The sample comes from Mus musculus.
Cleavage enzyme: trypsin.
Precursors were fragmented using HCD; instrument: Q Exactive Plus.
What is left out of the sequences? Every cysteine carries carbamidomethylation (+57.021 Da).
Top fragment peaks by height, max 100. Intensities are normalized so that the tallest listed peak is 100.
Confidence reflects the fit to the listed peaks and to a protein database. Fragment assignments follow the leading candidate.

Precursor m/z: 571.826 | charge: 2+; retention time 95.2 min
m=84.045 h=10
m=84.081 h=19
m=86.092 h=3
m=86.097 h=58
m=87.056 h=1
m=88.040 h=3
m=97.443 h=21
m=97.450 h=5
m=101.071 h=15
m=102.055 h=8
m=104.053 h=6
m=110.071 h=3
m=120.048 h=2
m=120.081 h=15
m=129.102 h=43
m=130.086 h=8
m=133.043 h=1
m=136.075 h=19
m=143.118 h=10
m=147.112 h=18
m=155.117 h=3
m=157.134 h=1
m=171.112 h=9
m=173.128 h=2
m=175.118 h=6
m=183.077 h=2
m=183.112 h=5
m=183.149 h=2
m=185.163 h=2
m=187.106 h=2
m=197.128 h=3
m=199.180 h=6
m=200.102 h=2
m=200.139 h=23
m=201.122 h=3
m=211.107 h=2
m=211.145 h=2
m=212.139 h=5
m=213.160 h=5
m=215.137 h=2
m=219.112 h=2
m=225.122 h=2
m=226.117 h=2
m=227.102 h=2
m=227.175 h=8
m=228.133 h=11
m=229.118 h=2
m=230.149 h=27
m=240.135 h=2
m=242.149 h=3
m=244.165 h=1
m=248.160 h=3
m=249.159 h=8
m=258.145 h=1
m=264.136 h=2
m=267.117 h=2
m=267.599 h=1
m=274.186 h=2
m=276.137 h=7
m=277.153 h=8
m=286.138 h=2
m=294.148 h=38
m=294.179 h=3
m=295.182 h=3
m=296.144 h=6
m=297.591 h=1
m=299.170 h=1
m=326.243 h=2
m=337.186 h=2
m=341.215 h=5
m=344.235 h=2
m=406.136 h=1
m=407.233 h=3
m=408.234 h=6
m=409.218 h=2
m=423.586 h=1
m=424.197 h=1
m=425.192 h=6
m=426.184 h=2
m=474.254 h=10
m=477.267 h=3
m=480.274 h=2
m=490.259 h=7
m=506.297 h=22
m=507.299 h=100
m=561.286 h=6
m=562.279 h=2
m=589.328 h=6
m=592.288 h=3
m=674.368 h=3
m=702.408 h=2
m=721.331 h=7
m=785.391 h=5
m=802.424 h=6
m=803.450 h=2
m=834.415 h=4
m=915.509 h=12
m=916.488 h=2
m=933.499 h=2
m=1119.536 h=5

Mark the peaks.
84.05 is E-H2O immonium, 84.08 is K-NH3 immonium, 86.10 is L/I immonium, 87.06 is a1, 101.07 is Q immonium, 102.06 is E immonium, 129.10 is y1-H2O, 130.09 is y1-NH3, 147.11 is y1, 200.14 is a2, 211.11 is b2-NH3, 228.13 is b2, 230.15 is y2-H2O, 248.16 is y2, 341.22 is b3, 474.25 is y4, 561.29 is y5, 674.37 is y6, 802.42 is y7, 915.51 is y8

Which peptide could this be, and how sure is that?
1. NLLQLSPETK, probability 0.99